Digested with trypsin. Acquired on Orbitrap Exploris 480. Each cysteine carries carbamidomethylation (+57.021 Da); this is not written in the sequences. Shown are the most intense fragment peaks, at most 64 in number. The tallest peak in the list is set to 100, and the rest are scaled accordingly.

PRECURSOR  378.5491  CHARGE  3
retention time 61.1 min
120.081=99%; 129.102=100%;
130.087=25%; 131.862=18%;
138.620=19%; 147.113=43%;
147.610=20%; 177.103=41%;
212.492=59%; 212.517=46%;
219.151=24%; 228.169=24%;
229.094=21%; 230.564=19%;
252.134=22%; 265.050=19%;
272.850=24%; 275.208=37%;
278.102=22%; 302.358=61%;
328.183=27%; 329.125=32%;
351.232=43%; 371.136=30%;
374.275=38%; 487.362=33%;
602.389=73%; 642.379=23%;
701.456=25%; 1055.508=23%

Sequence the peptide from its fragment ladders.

The 3+ precursor at m/z 378.5491 corresponds to a neutral mass of 1132.625 Da.

y series, read from the C-terminus, beginning at water plus a proton (19.018):
y1 147.113: +128.095 = K
y2 275.208: +128.095 = K
y3 374.275: +99.067 = V
y4 487.362: +113.087 = L/I
y5 602.389: +115.027 = D
y6 701.456: +99.067 = V
Subtracting the last y ion from MH+: 432.18 = unidentified residues

The steps fix (432.18 Da)VDLVKK, where a mass stands for residues that they leave open. L is written for L/I.

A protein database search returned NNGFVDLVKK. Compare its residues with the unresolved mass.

- NNGF: calculated 432.176, observed 432.18
Whole peptide: calculated 1132.624 Da, measured 1132.625.

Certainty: 99%
Fragment assignments: imm F 120.081, y1-H2O 129.102, y1-NH3 130.087, y1 147.113, internal VK 228.169, b2 229.094, y2 275.208, y6 2+ 351.232, y3 374.275, y4 487.362, y5 602.389, y6 701.456